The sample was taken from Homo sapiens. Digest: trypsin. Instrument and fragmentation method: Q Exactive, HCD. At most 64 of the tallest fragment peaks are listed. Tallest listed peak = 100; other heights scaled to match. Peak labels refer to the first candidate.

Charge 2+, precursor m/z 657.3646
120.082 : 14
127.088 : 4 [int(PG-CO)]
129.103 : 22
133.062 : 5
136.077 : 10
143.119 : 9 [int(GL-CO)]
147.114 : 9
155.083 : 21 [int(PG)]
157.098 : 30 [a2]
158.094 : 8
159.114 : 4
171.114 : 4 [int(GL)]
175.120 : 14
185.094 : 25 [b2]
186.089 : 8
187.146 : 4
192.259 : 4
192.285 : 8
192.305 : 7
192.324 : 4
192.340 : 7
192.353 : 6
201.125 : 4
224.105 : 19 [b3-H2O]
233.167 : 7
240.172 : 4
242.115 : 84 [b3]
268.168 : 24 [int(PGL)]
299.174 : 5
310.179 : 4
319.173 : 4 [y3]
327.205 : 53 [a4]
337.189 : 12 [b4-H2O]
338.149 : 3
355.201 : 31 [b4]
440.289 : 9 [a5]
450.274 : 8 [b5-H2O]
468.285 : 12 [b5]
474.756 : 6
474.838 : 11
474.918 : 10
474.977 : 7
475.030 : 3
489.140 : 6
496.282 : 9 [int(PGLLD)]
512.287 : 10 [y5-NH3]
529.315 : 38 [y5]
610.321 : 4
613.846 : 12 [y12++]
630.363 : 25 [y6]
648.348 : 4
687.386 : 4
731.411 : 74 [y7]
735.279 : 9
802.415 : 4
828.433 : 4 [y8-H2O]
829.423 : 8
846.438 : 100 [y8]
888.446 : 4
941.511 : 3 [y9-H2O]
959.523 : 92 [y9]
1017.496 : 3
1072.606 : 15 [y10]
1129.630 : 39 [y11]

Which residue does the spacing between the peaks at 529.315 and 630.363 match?
For a gap of 101.048, the match is threonine (T), with residue mass 101.048.

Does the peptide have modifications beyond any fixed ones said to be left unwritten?
Nope.

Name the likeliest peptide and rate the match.
SPGLLDTTPIRGS [very high, 99%]

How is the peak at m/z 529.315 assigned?
Ion: y5. m/z: 529.315. Corresponds to the last 5 residues (PIRGS), charge 1+.

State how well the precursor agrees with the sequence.
The calculated m/z equals 657.3566; accordingly, the error equals +12.1 ppm.